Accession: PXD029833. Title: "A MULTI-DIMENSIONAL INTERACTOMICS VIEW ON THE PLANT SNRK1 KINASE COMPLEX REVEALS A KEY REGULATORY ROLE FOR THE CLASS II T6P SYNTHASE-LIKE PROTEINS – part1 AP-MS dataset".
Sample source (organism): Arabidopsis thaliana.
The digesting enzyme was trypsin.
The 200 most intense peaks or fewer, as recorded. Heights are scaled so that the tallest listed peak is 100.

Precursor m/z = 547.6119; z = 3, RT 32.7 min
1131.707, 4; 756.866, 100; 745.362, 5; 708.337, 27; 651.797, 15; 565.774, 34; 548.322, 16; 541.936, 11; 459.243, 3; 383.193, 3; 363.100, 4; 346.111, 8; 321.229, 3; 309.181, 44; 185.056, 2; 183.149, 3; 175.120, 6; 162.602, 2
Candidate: KPLGDNRDIYMYR [0.99]
Modified residues: none
Formula: C72H113N21O21S
Bond coverage: 6 of 12
Observed mass: 1639.814 Da
Fragment assignments:
175.12  y1
321.23  b3-18
383.19  int PLGD
541.94  p-17(3+)
565.77  y8(2+)
651.80  y10(2+)
708.34  y11(2+)
745.36  y5
756.87  y12(2+)